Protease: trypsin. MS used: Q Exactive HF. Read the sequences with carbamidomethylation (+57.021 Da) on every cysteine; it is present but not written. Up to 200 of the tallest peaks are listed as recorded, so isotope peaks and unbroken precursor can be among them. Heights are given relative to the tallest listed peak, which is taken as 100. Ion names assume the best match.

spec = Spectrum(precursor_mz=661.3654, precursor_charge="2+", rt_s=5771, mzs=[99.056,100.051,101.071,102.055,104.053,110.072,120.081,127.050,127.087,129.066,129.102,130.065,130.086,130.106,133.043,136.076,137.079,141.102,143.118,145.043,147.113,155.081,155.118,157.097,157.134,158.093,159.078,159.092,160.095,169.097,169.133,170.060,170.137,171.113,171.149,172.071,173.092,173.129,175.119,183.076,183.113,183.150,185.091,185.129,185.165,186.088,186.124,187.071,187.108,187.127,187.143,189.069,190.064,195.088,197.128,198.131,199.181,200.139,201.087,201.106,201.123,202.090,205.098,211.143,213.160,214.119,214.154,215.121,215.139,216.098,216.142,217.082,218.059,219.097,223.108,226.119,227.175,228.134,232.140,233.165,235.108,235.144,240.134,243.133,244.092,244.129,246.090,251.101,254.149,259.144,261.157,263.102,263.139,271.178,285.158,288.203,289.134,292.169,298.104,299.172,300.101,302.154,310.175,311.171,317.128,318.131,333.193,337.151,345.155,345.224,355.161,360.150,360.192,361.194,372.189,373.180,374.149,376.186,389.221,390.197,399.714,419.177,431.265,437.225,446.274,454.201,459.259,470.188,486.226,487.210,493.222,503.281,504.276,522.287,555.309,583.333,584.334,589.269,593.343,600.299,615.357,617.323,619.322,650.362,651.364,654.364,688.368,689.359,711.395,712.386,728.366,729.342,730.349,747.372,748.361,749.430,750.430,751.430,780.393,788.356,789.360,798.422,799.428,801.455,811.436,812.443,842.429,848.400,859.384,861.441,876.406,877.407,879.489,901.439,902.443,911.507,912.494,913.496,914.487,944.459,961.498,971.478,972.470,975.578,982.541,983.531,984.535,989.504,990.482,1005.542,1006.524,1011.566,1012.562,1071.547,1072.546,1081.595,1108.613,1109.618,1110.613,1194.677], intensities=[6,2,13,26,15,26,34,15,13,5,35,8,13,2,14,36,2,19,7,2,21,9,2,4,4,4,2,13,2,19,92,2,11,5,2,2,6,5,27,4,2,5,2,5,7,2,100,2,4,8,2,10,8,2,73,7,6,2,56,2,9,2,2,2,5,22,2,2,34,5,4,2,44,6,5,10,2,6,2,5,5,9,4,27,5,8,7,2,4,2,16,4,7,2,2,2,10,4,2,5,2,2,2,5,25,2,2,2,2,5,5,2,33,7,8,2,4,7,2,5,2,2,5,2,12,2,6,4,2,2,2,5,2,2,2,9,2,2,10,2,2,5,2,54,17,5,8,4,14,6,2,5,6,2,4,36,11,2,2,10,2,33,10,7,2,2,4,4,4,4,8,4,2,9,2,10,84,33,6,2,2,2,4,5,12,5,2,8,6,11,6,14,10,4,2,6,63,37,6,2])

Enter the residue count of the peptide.
12 residues.

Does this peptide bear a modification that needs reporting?
Modifications to report: none.

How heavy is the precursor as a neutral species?
Mass (neutral) 1320.716 Da, computed as (m/z − 1.00728) × 2.

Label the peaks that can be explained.
a(2) (186.124), y(8) (912.494), y(10) (1108.613), y(6) (650.362), y(10) iso1 (1109.618), y(7) (749.430), Y immonium (136.076), F immonium (120.081), y(8) iso1 (913.496), PVY internal (360.192), y(1) (175.119), b(2) (214.119), y(6) iso1 (651.364), y(9) (1011.566), y(7) iso1 (750.430), y(9) iso1 (1012.562), y(5) (593.343), a(2) iso1 (187.127), PVY internal iso1 (361.194), VPVY internal (459.259), y(10) iso2 (1110.613), b(3) (311.171), GGT internal (216.098), b(6)-H2O (654.364), y(1)-NH3 (158.093), b(2) iso1 (215.121), y(2) (288.203), y(7) iso2 (751.430), Y immonium iso1 (137.079), y(2)-NH3 (271.178)

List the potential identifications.
NVPVYVGGTFIR
Reliability: 0.99

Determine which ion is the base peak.
m/z 186.124 is labelled a(2), which refers to the first 2 residues (NV), charge 1+, minus CO.

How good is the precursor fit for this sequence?
The m/z calculates to 661.3668, so the error is -2.1 ppm.